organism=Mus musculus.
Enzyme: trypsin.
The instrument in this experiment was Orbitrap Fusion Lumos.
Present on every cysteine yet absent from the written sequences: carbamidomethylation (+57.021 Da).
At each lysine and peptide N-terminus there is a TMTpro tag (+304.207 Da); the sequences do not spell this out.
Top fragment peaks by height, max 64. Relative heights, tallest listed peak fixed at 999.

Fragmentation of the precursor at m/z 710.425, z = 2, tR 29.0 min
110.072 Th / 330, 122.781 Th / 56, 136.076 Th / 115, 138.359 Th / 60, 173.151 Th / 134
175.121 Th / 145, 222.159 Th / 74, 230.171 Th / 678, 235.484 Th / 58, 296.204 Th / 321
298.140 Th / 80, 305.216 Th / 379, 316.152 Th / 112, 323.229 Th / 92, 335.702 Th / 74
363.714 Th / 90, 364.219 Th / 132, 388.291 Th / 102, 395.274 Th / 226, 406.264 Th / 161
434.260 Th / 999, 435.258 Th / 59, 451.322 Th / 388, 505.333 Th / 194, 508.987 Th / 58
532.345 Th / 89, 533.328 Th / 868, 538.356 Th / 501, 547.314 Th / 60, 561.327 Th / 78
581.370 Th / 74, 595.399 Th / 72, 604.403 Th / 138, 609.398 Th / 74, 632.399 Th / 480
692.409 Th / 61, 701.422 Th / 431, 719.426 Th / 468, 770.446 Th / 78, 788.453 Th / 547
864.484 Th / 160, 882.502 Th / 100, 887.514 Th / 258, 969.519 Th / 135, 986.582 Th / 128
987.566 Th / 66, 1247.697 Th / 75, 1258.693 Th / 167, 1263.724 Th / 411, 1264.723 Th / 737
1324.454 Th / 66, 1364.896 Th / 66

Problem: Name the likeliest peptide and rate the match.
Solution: EVVSYSK, probability 99%

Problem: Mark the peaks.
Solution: 136.076 is imm(Y), 305.216 is cleaved tag, 406.264 is a1, 434.260 is b1, 435.258 is y5-H2O++, 451.322 is y1, 505.333 is a2, 533.328 is b2, 538.356 is y2, 604.403 is a3, 632.399 is b3, 701.422 is y3, 719.426 is b4, 770.446 is y4-H2O, 788.453 is y4, 864.484 is b5-H2O, 882.502 is b5, 887.514 is y5, 969.519 is b6, 986.582 is y6